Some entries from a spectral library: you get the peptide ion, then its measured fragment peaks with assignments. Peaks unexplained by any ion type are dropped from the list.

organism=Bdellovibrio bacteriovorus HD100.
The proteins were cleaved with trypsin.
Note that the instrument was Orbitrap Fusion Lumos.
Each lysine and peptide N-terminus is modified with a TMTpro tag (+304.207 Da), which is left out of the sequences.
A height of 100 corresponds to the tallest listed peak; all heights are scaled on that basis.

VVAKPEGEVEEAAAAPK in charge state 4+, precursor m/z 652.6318
503.847|100 = b4++;
548.371|82 = y2+;
709.926|75 = b8++;
759.460|40 = b9++;
823.981|32 = b10++;
888.502|24 = b11++;
274.689|23 = y2++;
451.318|16 = y1+;
503.346|16 = b2+;
616.894|15 = b6++;
924.020|12 = b12++;
619.407|11 = y3+;
413.165|10 = int. PEGE;
645.405|9 = b7++;
959.539|7 = b13++;
259.091|7 = int. EE;
690.444|6 = y4+;
641.275|6 = int. PEGEVE;
404.281|5 = b1+;
574.386|3 = b3+;
229.117|3 = int. EV;
305.213|3 = cleaved tag;
995.055|3 = b14++;
512.234|3 = int. PEGEV;
284.123|3 = int. PEG;
358.160|3 = int. EVE;
241.081|2 = int. EE-H2O
Est. probability: 99%

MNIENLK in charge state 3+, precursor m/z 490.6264
550.297|100 = b2+;
451.319|68 = y1+;
663.381|33 = b3+;
436.254|26 = b1+;
678.445|19 = y3+;
792.423|17 = b4+;
564.403|15 = y2+;
635.386|15 = a3+;
522.302|10 = a2+;
661.420|10 = y3-NH3+;
906.465|9 = b5+;
305.214|9 = cleaved tag;
790.462|6 = y4-NH3+;
200.139|5 = int. NI-CO;
408.259|4 = a1+;
226.081|3 = int. EN-H2O;
807.485|3 = y4+;
764.427|3 = a4+;
244.093|2 = int. EN;
878.473|2 = a5+;
789.476|2 = y4-H2O+;
889.445|1 = b5-NH3+;
228.134|1 = int. NI
Est. probability: 95%

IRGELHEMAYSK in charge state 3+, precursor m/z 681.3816
570.327|100 = b7++;
635.849|71 = b8++;
451.319|47 = y1+;
671.367|44 = b9++;
538.352|40 = y2+;
505.808|35 = b6++;
701.415|31 = y3+;
772.453|23 = y4+;
903.487|18 = y5+;
675.381|16 = precursor-H2O+++;
743.431|16 = b4-NH3+;
305.214|15 = cleaved tag;
752.900|14 = b10++;
380.734|12 = b4++
Est. probability: 99%